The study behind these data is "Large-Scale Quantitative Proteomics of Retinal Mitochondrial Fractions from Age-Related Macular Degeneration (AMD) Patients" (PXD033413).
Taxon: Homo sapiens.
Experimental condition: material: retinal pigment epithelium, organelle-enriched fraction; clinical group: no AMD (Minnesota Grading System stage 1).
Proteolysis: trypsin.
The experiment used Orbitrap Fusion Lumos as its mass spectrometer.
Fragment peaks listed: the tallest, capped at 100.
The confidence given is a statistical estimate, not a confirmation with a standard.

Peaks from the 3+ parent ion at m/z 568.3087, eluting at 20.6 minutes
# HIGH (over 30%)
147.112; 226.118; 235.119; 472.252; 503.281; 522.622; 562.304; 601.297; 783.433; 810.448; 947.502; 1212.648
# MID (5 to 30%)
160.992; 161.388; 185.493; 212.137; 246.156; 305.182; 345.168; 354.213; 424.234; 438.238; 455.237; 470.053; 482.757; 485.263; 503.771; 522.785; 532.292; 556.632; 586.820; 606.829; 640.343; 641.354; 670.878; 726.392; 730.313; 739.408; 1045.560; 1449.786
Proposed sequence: HPQKPAPHAVHPTGTK
Certainty: 0.99
Formula: C76H119N25O20 | Precursor error: -1.2 ppm | Bonds covered: 12 of 15 | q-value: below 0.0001 | From protein: Solute carrier family 66 member 2 (SLC66A2, Q8N2U9) | Neutral mass: 1701.904 Da | Order not shown by the fragments: P5-A6, P12-T13, G14-T15
Peak assignments: 147.112 -> y1 | 226.118 -> int(PQ) | 235.119 -> b2 | 305.182 -> y3 | 345.168 -> b3-H2O | 354.213 -> int(PQK) | 438.238 -> b8-H2O 2+ | 482.757 -> b9 2+ | 485.263 -> y5-H2O | 503.281 -> y5 | 522.622 -> y15 3+ | 522.785 -> y10 2+ | 532.292 -> b10 2+ | 562.304 -> precursor-H2O 3+ | 606.829 -> y12 2+ | 640.343 -> y6 | 641.354 -> b6-H2O | 670.878 -> y13 2+ | 726.392 -> y14-NH3 2+ | 739.408 -> y7 | 783.433 -> y15 2+ | 810.448 -> y8 | 947.502 -> y9 | 1045.560 -> b10-H2O | 1212.648 -> y12